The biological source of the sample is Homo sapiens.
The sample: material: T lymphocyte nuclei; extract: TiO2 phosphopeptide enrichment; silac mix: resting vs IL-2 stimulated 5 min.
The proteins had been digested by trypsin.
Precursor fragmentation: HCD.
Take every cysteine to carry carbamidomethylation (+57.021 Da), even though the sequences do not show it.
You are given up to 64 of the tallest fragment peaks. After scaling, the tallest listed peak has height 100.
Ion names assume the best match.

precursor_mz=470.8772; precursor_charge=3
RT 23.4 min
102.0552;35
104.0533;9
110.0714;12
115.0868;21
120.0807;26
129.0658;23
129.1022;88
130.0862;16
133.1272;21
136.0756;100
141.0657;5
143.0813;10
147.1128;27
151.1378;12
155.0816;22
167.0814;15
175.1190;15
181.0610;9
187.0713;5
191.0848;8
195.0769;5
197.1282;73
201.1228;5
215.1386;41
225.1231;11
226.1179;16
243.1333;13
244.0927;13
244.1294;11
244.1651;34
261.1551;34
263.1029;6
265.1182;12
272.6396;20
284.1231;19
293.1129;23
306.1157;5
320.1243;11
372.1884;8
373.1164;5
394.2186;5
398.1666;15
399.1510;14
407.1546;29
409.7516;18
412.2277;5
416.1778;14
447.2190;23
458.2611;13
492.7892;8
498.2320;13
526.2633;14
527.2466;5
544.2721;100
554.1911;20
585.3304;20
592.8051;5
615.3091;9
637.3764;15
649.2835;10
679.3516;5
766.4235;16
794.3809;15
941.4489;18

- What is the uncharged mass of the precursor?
  1409.610 Da, obtained as 3 × (m/z − 1.00728).

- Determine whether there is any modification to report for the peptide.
  Yes, list oxidation on M6.

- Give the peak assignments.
  147.1128 is y1, 261.1551 is y2, 447.2190 is y4, 544.2721 is y5, 272.6396 is y5(2+), 615.3091 is y6, 243.1333 is b2, 649.2835 is b5, 129.1022 is y1-H2O, 130.0862 is y1-NH3, 244.1294 is y2-NH3, 372.1884 is y3-H2O, 526.2633 is y5-H2O, 527.2466 is y5-NH3, 225.1231 is b2-H2O, 102.0552 is a1, 215.1386 is a2, 226.1179 is internal-APG, 284.1231 is internal-PGE, 398.1666 is internal-PGEN, 407.1546 is internal-YEN, 554.1911 is internal-YENM(ox), 104.0533 is M immonium, 136.0756 is Y immonium

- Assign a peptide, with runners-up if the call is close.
  EIYENM(ox)APGENK
How sure: 99%
Next best: none

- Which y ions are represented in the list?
  y1, y2, y4, y5 and y6.

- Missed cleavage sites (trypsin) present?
  No missed sites.

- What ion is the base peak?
  The ion at m/z 544.2721 is y5, corresponding to the last 5 residues (PGENK), charge 1+.